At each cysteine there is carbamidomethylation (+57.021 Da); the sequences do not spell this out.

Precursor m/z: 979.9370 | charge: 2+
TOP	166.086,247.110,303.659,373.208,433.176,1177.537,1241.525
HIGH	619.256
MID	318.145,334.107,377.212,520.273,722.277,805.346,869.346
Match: VM[Oxidation]ADWVPDQM[Oxidation]YAFPEK
Confidence: high
Not ruled out: none
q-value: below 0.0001; From protein: Glucosyltransferase-I (gtfB, P08987); Protein positions: 926-941; Taxon: Streptococcus mutans; Precursor neutral mass: 1957.859 Da; Residues the ladder does not order: V1-M2, V6-A12, P14-K16
Peak assignments: 373.21 is y3; 433.18 is b4; 247.11 is b2; 619.26 is b5; 722.28 is internal PDQM[Oxidation]YA; 520.27 is y4; 318.15 is b3; 334.11 is internal M[Oxidation]AD

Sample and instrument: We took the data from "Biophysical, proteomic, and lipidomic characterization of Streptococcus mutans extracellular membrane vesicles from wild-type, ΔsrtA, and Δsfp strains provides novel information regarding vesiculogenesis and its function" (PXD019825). The sample derives from Streptococcus mutans serotype C. The sample: material: cytoplasmic membrane; medium: Terleckyj defined medium; genotype: wild type. Proteins were proteolysed with trypsin. Instrument | Q Exactive HF.